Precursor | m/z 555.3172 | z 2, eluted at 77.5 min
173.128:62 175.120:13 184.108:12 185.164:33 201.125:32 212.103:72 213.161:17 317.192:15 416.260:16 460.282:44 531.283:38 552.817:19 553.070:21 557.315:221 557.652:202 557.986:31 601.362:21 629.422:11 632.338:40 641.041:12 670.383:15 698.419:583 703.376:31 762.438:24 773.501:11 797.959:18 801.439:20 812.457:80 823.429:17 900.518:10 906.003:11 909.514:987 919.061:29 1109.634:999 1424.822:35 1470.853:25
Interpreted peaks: 173.13 = a2 | 175.12 = y1 | 184.11 = internal PN-CO | 201.13 = b2 | 212.10 = internal PN | 601.36 = y5 | 698.42 = y6 | 812.46 = y7 | 909.51 = y8 | 1109.63 = parent
Call: SLPNPAELIR
How sure: near certain, 99%
Modified residues: none | Chemical formula: C49H84N14O15 | Theoretical neutral mass: 1108.6241 Da | Share of listed intensity explained: 75% | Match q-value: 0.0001 | Neutral mass: 1108.620 Da

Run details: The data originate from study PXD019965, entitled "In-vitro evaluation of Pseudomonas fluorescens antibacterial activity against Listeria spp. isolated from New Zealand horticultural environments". The sample is from Pseudomonas fluorescens. The sample: material: cells; medium: BHI broth; time: 24 h growth; extract: whole-cell lysate, tryptic digest. Proteins were digested with trypsin. MS instrument: TripleTOF 6600.